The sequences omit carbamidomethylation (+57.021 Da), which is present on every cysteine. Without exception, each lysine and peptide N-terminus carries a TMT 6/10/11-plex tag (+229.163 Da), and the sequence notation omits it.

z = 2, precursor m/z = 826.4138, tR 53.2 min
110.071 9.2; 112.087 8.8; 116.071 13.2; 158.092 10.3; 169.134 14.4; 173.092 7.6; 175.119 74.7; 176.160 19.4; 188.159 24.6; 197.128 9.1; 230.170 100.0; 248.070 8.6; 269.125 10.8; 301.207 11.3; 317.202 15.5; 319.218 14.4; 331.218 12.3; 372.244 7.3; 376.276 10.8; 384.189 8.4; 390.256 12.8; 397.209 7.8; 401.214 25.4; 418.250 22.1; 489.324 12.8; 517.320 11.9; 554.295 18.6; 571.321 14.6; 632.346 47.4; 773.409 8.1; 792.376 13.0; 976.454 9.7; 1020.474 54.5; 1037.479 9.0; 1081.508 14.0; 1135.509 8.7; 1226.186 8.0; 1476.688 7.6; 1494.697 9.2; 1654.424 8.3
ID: STVN[Deamidated]CSTTPVAER
How sure: 99%
PTMs: deamidation on N4; Intensity explained: 68%; Bonds covered: 8 of 12; Protein match: Nuclear pore complex protein Nup88 (NUP88, Q99567); Position in protein: 151-163; Precursor neutral mass: 1650.813 Da; Residues the ladder does not order: P9-E12
Fragment assignments: y1+ (175.119), y5+ (571.321), y7+ (773.409), y9+ (1020.474), y10+ (1135.509), b1+ (317.202), b2+ (418.250), b3+ (517.320), b4+ (632.346), b5+ (792.376), b8+ (1081.508), y1-NH3+ (158.092), y5-NH3+ (554.295), a2+ (390.256), a3+ (489.324), int. PV-CO (169.134), int. PV (197.128), int. CS (248.070), int. PVAE (397.209), imm(R-NH3) (112.087), whole tag (230.170)

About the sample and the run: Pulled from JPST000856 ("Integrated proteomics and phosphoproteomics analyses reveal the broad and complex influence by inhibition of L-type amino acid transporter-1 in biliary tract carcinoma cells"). The sample under study is from Homo sapiens. The sample: strain: KKU-213; material: biliary tract cancer cells; extract: whole proteome. The peptides come from proteins digested with trypsin. The mass spectrometer used for acquisition was Q Exactive.